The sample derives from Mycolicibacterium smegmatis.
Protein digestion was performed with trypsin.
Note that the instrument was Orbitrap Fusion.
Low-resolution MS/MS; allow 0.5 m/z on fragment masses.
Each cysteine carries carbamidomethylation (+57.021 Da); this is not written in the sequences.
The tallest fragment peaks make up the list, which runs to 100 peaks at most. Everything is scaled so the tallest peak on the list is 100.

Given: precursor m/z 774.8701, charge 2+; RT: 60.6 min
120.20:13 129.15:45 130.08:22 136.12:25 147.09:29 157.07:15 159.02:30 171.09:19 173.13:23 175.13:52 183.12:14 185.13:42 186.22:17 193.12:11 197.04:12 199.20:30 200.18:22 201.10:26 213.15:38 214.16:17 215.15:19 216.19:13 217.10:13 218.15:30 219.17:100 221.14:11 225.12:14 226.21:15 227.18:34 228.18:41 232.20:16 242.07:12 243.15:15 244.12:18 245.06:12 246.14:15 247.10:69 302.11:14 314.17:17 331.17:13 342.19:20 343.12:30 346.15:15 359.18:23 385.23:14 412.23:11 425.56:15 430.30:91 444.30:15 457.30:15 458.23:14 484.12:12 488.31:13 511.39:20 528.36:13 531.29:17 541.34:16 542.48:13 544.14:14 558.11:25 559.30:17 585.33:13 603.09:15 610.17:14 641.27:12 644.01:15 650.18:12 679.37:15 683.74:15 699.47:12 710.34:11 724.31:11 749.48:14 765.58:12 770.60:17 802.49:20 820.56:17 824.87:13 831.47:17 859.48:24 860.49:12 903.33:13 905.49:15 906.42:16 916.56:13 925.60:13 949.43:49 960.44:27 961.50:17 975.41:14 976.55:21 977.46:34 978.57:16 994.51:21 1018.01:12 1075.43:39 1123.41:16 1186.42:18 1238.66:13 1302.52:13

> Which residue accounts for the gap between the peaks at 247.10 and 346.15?
The gap amounts to 99.05; the matching residue is valine (V) at residue mass 99.07.

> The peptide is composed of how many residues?
Peptide length = 14 residues.

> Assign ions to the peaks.
129.15 is y1-H2O, 147.09 is y1, 159.02 is W immonium, 201.10 is y2-NH3, 218.15 is y2, 219.17 is a2, 247.10 is b2, 346.15 is b3, 412.23 is y4-H2O, 430.30 is y4 or y8 2+, 457.30 is b4-NH3, 559.30 is y5, 802.49 is y7, 859.48 is y8, 860.49 is y8 13C, 960.44 is y9, 961.50 is y9 13C, 1075.43 is y10, 1302.52 is y12

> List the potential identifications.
{"FVVQDTGGWEPDAK": "confident"}